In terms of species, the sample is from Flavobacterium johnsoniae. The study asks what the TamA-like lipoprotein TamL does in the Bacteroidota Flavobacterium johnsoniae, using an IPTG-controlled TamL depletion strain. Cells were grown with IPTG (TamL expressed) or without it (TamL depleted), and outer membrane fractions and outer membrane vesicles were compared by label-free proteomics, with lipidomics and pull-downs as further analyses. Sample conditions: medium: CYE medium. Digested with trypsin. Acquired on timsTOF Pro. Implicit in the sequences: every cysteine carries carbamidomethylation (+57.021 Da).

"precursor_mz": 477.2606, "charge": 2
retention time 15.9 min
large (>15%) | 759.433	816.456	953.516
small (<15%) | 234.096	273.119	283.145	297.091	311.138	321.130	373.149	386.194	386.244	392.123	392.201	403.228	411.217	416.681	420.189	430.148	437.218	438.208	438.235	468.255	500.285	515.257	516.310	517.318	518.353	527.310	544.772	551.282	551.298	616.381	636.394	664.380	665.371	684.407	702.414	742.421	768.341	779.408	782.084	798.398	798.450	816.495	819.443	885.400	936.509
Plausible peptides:
* HGGSVLIDR, 0.99
PTMs: none
Molecular formula: C40H68N14O13
Bond coverage: 7 of 8
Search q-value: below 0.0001
Measured neutral mass: 952.507 Da
Order not fixed by the main ion series: S4-V5
Peak annotations: y3 = 403.228, y4 = 516.310, y6 = 702.414, y7 = 759.433, y8 = 816.456, b5 = 438.208, b6 = 551.298, b7 = 664.380, b8 = 779.408, y2-NH3 = 273.119, y6-H2O = 684.407, y8-H2O = 798.450, b3-H2O = 234.096, b4-H2O = 321.130, p-H2O²⁺ = 468.255, p = 953.516